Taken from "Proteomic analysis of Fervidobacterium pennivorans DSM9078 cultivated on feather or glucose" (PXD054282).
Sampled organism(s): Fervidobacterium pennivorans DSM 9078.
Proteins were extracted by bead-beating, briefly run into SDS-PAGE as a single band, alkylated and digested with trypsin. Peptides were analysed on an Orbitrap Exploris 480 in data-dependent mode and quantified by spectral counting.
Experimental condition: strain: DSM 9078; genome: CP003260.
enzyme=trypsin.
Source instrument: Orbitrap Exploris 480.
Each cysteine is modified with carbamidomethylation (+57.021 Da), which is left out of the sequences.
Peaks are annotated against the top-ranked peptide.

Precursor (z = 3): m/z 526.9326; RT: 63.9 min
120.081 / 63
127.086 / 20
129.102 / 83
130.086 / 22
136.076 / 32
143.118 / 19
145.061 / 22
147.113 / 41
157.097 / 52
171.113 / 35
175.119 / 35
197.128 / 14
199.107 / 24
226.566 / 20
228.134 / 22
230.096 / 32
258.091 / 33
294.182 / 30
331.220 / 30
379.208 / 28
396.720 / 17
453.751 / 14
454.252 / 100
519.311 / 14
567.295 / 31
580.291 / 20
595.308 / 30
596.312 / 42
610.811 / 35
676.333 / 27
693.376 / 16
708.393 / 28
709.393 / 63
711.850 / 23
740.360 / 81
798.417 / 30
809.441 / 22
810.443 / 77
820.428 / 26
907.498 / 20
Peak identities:
- 175.119: y1 +R
- 331.220: y2 +R
- 567.295: y9^2
- 610.811: y10^2 +S
- 676.333: y11^2 +M
- 711.850: y12^2 +A
- 740.360: y13^2 +G
- 157.097: b2 +VG
- 228.134: b3 +A
- 129.102: a2
- 120.081: immonium F
Peptide call: VGAMSPSVWFADRR
Probability correct: 99%
Precursor mass error: -0.8 ppm
Bond coverage: 7 of 13
Order not shown by the fragments: P6-D12